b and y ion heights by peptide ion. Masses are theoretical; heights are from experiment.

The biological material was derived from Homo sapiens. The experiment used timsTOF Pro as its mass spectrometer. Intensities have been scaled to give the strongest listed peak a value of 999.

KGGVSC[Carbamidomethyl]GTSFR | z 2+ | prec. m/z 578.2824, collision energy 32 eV
243.145 266 b(3)
322.187 999 y(2)
342.214 381 b(4)
409.219 417 y(3)
429.246 295 b(5)
510.267 309 y(4)
567.289 374 y(5)
589.276 151 b(6)
646.298 187 b(7)
727.319 439 y(6)
747.345 381 b(8)
814.351 798 y(7)
913.420 481 y(8)
970.441 467 y(9)
1027.463 439 y(10)

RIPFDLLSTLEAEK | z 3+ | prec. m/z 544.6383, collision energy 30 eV
270.192 313 b(2)
276.155 243 y(2)
347.193 187 y(3)
471.774 178 b(8)^2
476.235 369 y(4)
514.314 400 b(4)
589.319 339 y(5)
629.341 999 b(5)
690.367 178 y(6)
742.425 221 b(6)
777.399 326 y(7)
890.483 261 y(8)
942.541 269 b(8)
1043.588 52 b(9)

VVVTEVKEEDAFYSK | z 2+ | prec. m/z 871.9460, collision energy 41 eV
199.144 768 b(2)
234.145 794 y(2)
397.208 884 y(3)
399.260 640 b(4)
528.303 999 b(5)
544.277 794 y(4)
615.314 589 y(5)
627.371 551 b(6)
730.341 884 y(6)
859.383 538 y(7)
884.509 653 b(8)
988.426 295 y(8)
1013.551 346 b(9)
1116.521 858 y(9)
1128.578 410 b(10)
1199.615 346 b(11)
1215.589 768 y(10)
1344.632 410 y(11)
1346.684 704 b(12)
1509.747 333 b(13)